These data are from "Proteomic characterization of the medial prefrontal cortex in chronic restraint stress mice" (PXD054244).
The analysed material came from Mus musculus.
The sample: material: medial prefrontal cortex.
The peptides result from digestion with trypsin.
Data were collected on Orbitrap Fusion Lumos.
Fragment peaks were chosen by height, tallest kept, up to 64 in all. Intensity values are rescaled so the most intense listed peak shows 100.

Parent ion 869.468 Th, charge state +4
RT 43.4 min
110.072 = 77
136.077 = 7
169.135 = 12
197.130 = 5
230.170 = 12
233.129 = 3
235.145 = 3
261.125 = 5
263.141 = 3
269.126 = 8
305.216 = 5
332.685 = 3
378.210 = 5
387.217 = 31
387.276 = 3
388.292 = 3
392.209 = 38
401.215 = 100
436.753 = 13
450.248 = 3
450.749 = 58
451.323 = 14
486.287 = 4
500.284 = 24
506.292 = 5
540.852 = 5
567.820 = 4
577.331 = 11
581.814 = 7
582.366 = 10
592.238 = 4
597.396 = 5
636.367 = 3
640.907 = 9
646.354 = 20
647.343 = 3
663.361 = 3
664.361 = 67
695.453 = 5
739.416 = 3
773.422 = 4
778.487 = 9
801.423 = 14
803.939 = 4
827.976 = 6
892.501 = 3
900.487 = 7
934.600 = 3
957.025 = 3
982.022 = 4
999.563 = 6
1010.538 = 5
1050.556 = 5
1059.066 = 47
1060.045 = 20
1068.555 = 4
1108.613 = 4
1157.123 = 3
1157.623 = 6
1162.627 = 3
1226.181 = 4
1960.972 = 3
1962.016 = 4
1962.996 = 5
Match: [+304.2071]-SNASHVVYPVPGNLEEEEWVRPVMK[+304.2071]
Match confidence: high, 99%
Chemical formula: C144[13C]14H246N36[15N]4O45S | Intensity explained: 78% | Taxon: Mus musculus | Observed mass: 3473.843 Da | Order not shown by the fragments: S1-N2, P9-V10, N13-E15, E17-R21, P22-V23
What each peak is: [(401.215, "b5^2"), (110.072, "Imm-H"), (664.361, "b4"), (450.749, "b6^2"), (1059.066, "y15^2"), (392.209, "b5-H2O^2"), (500.284, "b7^2"), (646.354, "b4-H2O"), (451.323, "y1"), (801.423, "b5"), (169.135, "int(PV-CO)"), (577.331, "b3"), (582.366, "y2"), (778.487, "y4"), (269.126, "int(PGN)"), (581.814, "b8^2"), (900.487, "b6"), (136.077, "Imm-Y"), (1157.623, "y17^2 isotope"), (999.563, "b7"), (1010.538, "y14^2"), (305.216, "cleaved tag"), (261.125, "int(YP)"), (506.292, "b2"), (1050.556, "y15-NH3^2"), (197.130, "int(PV)"), (803.939, "y10^2"), (982.022, "y13^2"), (647.343, "b4-NH3"), (1157.123, "y17^2"), (1162.627, "b8"), (263.141, "int(VY)"), (235.145, "int(VY-CO)"), (233.129, "int(YP-CO)"), (636.367, "a4"), (739.416, "y9^2")]